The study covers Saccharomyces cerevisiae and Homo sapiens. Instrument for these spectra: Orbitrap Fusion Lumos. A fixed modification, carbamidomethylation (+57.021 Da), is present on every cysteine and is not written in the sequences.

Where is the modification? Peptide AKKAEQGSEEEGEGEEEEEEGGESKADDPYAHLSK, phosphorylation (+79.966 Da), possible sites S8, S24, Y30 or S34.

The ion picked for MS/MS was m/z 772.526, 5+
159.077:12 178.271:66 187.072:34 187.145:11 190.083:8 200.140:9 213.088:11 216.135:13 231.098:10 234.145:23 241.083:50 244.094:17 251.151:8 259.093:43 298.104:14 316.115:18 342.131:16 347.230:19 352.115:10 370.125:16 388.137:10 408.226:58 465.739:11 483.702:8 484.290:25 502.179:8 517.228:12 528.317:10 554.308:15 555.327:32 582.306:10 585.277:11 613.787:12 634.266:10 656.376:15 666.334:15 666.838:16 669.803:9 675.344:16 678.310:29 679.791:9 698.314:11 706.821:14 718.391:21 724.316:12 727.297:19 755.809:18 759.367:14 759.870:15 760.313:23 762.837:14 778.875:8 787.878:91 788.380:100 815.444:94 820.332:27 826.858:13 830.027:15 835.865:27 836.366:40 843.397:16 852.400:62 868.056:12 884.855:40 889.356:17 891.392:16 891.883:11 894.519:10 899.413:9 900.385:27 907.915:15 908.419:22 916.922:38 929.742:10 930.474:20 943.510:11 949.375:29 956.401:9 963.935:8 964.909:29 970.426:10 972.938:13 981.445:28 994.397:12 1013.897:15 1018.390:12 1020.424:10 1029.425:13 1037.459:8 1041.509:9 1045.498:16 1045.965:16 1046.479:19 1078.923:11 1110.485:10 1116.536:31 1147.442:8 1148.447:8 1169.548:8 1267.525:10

Evidence: y15^2 at 787.878, y16^2 at 852.400 and b16^2 at 884.855. Fits S8. Does not fit S24. A modification at S8 accounts for y15^2 at 787.878, y7 at 815.444 and y16^2 at 852.400, whereas one at Y30 does not. S8 fits y15^2 at 787.878, y7 at 815.444 and y16^2 at 852.400; the alternative, S34, fails to. It sits on S8: AKKAEQGS[+79.9663]EEEGEGEEEEEEGGESKADDPYAHLSK.

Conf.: firm, 99%
Fragment assignments:
| m/z | ion |
|---|---|
| 159.077 | int. EG-CO |
| 187.072 | int. EG |
| 200.140 | b2 |
| 213.088 | int. DP |
| 216.135 | y2-H2O |
| 231.098 | int. EE-CO |
| 234.145 | y2 |
| 241.083 | int. EE-H2O |
| 244.094 | int. GEG |
| 251.151 | int. HL |
| 259.093 | int. EE |
| 298.104 | int. EEG-H2O |
| 316.115 | int. EEG |
| 347.230 | y3 |
| 370.125 | int. EEE-H2O |
| 388.137 | int. EEE |
| 408.226 | y7^2 |
| 465.739 | y8^2 |
| 484.290 | y4 |
| 528.317 | b5 |
| 555.327 | y5 |
| 582.306 | int. PYAHL |
| 585.277 | b11-H3PO4^2 |
| 613.787 | b12-H3PO4^2 |
| 634.266 | b11^2 |
| 656.376 | b6 |
| 666.334 | y12^2 |
| 666.838 | y12^2 M+1 |
| 678.310 | b13-H3PO4^2 |
| 706.821 | b14-H3PO4^2 |
| 718.391 | y6 |
| 727.297 | b13^2 |
| 755.809 | b14^2 |
| 759.367 | y14^2 |
| 759.870 | y14^2 M+1 |
| 778.875 | y15-H2O^2 |
| 787.878 | y15^2 |
| 788.380 | y15^2 M+1 |
| 815.444 | y7 |
| 820.332 | b15^2 |
| 835.865 | b16-H3PO4^2 |
| 836.366 | b16-H3PO4^2 M+1 |
| 843.397 | y16-H2O^2 |
| 852.400 | y16^2 |
| 884.855 | b16^2 |
| 900.385 | b17-H3PO4^2 |
| 907.915 | y17-H2O^2 |
| 908.419 | y17-H2O^2 M+1 |
| 916.922 | y17^2 |
| 930.474 | y8 |
| 949.375 | b17^2 |
| 964.909 | b18-H3PO4^2 |
| 972.938 | y18-NH3^2 |
| 981.445 | y18^2 |
| 1013.897 | b18^2 |
| 1029.425 | b19-H3PO4^2 |
| 1037.459 | y19-NH3^2 |
| 1045.498 | y9 |
| 1045.965 | y19^2 |
| 1046.479 | y19^2 M+1 |
| 1110.485 | y20^2 |
| 1116.536 | y10 |
| 1169.548 | b11-H3PO4 |
| 1267.525 | b11 |